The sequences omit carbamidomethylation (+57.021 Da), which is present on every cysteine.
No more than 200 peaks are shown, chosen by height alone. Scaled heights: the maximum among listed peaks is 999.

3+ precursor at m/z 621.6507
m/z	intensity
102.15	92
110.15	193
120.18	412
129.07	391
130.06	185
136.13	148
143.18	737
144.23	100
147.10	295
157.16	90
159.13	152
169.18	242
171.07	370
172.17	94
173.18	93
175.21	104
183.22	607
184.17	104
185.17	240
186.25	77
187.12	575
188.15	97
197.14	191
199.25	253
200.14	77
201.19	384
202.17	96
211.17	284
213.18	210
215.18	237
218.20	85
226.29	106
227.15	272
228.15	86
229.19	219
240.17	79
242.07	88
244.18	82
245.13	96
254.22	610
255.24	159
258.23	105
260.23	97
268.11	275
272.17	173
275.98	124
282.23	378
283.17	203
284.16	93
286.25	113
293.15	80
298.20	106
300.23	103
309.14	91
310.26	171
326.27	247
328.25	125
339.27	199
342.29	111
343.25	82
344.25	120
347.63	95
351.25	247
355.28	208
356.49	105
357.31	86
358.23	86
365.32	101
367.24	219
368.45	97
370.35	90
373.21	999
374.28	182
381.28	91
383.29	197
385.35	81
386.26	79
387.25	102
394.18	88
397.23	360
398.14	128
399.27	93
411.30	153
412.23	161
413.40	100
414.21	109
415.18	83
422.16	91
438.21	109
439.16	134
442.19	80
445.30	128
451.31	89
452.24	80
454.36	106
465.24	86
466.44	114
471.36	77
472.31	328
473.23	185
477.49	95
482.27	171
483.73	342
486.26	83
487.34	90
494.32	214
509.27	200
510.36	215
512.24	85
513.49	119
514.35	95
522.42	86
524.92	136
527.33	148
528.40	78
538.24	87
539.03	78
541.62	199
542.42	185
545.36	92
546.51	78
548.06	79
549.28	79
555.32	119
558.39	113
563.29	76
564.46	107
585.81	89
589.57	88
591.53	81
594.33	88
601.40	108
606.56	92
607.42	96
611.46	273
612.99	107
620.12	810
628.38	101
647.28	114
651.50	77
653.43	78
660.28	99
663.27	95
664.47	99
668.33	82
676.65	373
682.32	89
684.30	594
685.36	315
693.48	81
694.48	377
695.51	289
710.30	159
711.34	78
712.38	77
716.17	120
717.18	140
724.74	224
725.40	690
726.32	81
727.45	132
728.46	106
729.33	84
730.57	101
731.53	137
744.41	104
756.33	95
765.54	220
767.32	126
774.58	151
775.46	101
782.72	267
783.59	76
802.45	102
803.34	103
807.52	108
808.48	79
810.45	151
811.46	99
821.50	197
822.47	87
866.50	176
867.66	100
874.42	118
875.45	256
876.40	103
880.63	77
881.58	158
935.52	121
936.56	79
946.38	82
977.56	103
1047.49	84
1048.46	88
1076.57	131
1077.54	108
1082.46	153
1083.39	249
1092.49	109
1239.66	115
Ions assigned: 110.15 = Imm-H, 120.18 = Imm-F, 129.07 = y1-H2O, 147.10 = y1, 159.13 = a2, 187.12 = b2, 272.17 = a3, 300.23 = b3, 373.21 = y3, 374.28 = y3 M+1, 472.31 = y4, 483.73 = y13+++, 512.24 = b5, 591.53 = y10++, 676.65 = y12++, 682.32 = b7, 684.30 = y6, 685.36 = y6 M+1, 821.50 = y7, 822.47 = y7 M+1, 935.52 = y8, 936.56 = y8 M+1, 1082.46 = y9
Candidates: {"EGIDPLGVFNHPDVPEK": "99%"}
Error: +5.0 ppm
Share of listed intensity explained: 19%
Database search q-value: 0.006
Measured neutral mass: 1861.930 Da
Residues whose order the peaks leave open: E1-G2, L6-G7, P12-D13, P15-E16

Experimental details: Organism of origin: Salmonella phage SPN3US. Experimental condition: material: cells; medium: M9CA medium with glucose. The digest was prepared with trypsin. Measurements were performed with Orbitrap Fusion Lumos as the instrument. Fragments were measured at unit resolution, so match them within 0.5 m/z.